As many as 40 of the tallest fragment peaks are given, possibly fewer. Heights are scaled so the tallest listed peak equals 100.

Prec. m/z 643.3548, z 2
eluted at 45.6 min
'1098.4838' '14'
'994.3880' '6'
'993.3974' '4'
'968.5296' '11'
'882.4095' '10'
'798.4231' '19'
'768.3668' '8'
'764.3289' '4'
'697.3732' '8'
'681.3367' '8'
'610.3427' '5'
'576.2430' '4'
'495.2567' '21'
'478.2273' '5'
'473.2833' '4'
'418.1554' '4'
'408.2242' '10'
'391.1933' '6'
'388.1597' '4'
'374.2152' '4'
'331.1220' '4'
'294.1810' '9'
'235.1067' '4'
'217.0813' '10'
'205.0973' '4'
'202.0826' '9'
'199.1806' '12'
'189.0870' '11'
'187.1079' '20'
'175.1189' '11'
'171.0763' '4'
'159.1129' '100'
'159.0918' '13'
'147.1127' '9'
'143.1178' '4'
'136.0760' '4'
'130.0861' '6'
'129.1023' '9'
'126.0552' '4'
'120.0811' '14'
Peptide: FGLGITSHVAQR (near certain)
Mods: none | Chemical formula: C57H92N18O16 | Calculated mass: 1284.6939 Da | Precursor error: +0.9 ppm | Bonds covered: 8 of 11 | Taxon: Mus musculus | Residues the ladder does not order: F1-G2, G4-I5, A10-Q11
Ion assignments:
* 120.0811 = F immonium
* 175.1189 = y1+
* 205.0973 = b2+
* 374.2152 = y3+
* 473.2833 = y4+
* 610.3427 = y5+
* 697.3732 = y6+
* 798.4231 = y7+
* 968.5296 = y9+

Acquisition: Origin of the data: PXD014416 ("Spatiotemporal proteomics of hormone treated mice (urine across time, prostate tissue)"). In terms of species, the sample is from Mus musculus. Experimental condition: material: prostate; treatment: untreated; time: 8 weeks. Enzyme used for proteolysis: trypsin. Data were collected with HCD fragmentation on Q Exactive.